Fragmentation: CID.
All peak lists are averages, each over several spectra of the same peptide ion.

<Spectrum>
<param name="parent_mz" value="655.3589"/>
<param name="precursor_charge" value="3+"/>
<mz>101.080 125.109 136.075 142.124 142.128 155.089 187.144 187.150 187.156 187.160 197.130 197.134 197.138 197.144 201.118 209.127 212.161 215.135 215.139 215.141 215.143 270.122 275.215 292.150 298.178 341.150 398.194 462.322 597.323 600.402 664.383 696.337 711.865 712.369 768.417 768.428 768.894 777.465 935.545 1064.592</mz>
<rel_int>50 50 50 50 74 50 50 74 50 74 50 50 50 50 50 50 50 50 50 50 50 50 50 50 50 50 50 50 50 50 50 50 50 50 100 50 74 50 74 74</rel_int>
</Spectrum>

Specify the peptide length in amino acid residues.
Length: 17 residues.

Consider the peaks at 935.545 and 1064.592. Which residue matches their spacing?
Delta = 129.047; match: glutamate (E) (residue mass 129.043).

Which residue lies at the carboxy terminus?
Lysine, written K.

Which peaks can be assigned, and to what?
a2 (187.144) | b2-H2O (197.130) | b2 (215.139) | y2 (275.215) | b3-H2O (298.178) | y5 (664.383) | y12^2 (711.865) | y12^2 M+1 (712.369) | y13^2 (768.417) | y6 (777.465) | y8 (935.545) | y9 (1064.592)

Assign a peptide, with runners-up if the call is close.
1) LTTLLTEQESALM(ox)ELKK [high]